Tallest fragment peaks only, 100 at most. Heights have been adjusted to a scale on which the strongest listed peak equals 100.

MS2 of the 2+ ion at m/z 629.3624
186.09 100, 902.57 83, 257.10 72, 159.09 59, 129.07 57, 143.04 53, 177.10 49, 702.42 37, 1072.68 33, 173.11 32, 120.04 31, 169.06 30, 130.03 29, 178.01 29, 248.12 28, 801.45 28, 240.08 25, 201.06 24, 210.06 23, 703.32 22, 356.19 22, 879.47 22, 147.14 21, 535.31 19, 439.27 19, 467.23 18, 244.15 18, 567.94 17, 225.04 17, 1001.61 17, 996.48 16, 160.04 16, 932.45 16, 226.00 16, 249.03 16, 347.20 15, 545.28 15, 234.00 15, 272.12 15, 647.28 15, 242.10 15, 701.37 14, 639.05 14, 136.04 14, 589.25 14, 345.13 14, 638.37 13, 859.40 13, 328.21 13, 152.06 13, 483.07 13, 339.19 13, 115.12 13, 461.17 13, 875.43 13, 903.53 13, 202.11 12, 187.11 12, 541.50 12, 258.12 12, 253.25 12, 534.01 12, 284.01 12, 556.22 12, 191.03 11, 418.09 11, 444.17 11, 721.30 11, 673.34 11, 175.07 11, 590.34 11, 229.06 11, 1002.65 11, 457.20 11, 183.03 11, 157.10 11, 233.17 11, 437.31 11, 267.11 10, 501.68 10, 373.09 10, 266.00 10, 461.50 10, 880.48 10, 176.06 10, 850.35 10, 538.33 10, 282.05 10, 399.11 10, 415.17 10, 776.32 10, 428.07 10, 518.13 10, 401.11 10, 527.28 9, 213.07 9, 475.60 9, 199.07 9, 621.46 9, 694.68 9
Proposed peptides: {"GQAVTVLQNTVK": "confident, 99%"}
Mods: none; Elemental formula: C54H96N16O18; Precursor error: +1.1 ppm; Matched intensity: 36%; Backbone bonds with an ion: 8 of 11; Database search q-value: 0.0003; Residues the ladder does not order: G1-Q2, Q8-N9, T10-V11
Peak labels: 129.07 (y1-H2O), 147.14 (y1), 169.06 (b2-NH3), 186.09 (b2), 229.06 (a3), 240.08 (b3-NH3), 257.10 (b3), 328.21 (a4), 339.19 (b4-NH3), 347.20 (y3), 356.19 (b4), 439.27 (b5-H2O), 457.20 (b5), 538.33 (b6-H2O), 556.22 (b6), 589.25 (y5), 702.42 (y6), 801.45 (y7), 902.57 (y8), 903.53 (y8+i), 1001.61 (y9), 1002.65 (y9+i), 1072.68 (y10)

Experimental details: The protease used was trypsin. The peptide ions were fragmented by HCD. The fragment scans are low resolution (about ±0.5 m/z).